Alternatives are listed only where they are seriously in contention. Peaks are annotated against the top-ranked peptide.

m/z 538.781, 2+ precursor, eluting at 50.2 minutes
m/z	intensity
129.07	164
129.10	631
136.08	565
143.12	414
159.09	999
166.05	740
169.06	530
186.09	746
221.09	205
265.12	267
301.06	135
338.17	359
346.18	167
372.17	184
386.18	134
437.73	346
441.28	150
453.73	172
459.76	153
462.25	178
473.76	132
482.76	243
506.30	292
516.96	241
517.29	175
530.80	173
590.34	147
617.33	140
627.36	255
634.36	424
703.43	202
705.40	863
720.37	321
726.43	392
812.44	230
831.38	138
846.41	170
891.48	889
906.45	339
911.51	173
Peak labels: y1 +M(ox) at 166.05, y2 +V at 265.12, y4 +KL at 506.30, y5 +Q at 634.36, y6 +A at 705.40, y7 +W at 891.48, b2 +GQ at 186.09, b3 +W at 372.17, b7 at 812.44, b8 +V at 911.51, y5-NH3 at 617.33, y7-NH3^2 at 437.73, b2-NH3 at 169.06, int QWA at 386.18, int AQKL at 441.28, immonium W at 159.09
Peptide call: GQWAQKLVM(ox) (near certain)
PTMs: oxidation on M9; Molecular formula: C48H77N13O13S; Cleavages seen: 6 of 8; Protein: Bridge-like lipid transfer protein family member 3A (BLTP3A, Q6BDS2); Position in protein: 391-399; Protein's organism: Homo sapiens; Observed mass: 1075.547 Da; Order not shown by the fragments: G1-Q2, K6-L7

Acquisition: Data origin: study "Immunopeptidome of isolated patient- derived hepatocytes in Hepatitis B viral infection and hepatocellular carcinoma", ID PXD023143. Sample source (organism): Homo sapiens. Sample conditions: extract: HLA-I bound peptides (immunoprecipitation). These are peptides measured without any protease digest. The instrument was Orbitrap Fusion Lumos, and the fragmentation method was HCD.